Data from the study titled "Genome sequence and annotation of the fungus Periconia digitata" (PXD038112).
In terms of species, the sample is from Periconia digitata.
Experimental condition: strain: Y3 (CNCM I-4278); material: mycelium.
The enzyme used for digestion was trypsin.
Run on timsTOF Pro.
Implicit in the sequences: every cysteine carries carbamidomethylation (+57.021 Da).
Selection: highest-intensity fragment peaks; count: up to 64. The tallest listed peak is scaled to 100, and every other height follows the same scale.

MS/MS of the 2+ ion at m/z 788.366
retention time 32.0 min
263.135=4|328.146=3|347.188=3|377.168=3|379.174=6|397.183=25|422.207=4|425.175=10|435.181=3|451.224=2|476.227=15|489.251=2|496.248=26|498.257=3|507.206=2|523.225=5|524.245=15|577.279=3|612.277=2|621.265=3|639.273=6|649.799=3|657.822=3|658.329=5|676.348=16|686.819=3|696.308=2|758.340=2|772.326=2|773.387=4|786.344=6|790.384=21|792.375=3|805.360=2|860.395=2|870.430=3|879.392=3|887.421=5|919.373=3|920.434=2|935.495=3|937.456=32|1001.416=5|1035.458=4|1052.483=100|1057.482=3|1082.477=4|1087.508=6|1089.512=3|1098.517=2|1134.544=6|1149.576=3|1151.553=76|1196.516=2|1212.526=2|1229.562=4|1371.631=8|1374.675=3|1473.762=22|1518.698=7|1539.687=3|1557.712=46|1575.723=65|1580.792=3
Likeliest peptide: GFGYVDFNTVEEAK
Match confidence: 99%
Mods: none | Explained intensity: 70% | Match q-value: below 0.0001 | Measured neutral mass: 1574.717 Da | Stretches of unproven order: E12-K14
Identified fragments: 263.14 = int YV; 347.19 = y3; 397.18 = a4; 425.18 = b4; 435.18 = int GYVD; 476.23 = y4; 524.25 = b5; 621.27 = b6-H2O; 639.27 = b6; 657.82 = y11++; 658.33 = y6-H2O; 676.35 = y6; 758.34 = a7; 786.34 = b7; 790.38 = y7; 920.43 = y8-NH3; 937.46 = y8; 1001.42 = b9; 1035.46 = y9-NH3; 1052.48 = y9; 1082.48 = b10-H2O; 1134.54 = y10-NH3; 1151.55 = y10; 1212.53 = b11-NH3; 1229.56 = b11; 1371.63 = y12; 1518.70 = y13; 1575.72 = precursor